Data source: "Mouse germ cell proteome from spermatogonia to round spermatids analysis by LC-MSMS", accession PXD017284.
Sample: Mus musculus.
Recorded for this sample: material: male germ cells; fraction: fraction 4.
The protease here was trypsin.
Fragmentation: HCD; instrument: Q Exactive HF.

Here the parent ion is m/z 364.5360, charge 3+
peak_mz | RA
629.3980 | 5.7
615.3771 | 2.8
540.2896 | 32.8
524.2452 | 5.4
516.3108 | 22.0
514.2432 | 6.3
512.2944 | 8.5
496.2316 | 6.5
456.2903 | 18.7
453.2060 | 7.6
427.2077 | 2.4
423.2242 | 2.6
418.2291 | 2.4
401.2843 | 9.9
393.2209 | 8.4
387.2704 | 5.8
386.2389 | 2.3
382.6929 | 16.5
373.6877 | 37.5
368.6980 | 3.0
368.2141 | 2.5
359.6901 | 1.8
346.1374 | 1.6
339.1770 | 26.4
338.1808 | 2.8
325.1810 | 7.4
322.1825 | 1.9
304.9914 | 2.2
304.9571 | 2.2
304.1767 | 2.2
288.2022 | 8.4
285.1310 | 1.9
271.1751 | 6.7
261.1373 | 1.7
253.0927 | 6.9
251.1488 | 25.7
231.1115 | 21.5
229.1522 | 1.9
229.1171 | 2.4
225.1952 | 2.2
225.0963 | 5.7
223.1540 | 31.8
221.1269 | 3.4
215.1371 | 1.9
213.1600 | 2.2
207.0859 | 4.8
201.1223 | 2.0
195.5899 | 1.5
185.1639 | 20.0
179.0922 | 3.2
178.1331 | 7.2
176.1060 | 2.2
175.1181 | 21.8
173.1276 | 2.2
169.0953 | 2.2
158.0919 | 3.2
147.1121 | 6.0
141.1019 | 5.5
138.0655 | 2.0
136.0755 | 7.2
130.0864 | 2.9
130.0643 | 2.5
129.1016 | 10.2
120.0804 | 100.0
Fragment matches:
229.1522 y2 +LP
251.1488 b2 +HI
322.1825 b3 +A
393.2209 b4 +A
540.2896 b5 +F
339.1770 b6++ +H
382.6929 b7++ +S
304.1767 b3-H2O
373.6877 b7-H2O++
423.2242 b8-H2O++
223.1540 a2
512.2944 a5
185.1639 int VL-CO
207.0859 int HS-H2O
213.1600 int VL
225.0963 int HS
285.1310 int FH
427.2077 int AAFH
120.0804 immonium F
Candidates, best first:
- HIAAFHSVLP, very strong
Mods: none | Formula: C52H78N14O12 | Calculated mass: 1090.5924 Da | Mass error: -5.7 ppm | Explained intensity: 57% | Cleavages seen: 7 of 9 | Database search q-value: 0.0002 | Protein match: Protein SCO2 homolog, mitochondrial (Sco2, Q8VCL2) | Protein positions: 246-255 | Taxon: Mus musculus | Order not fixed by the main ion series: H1-I2, L9-P10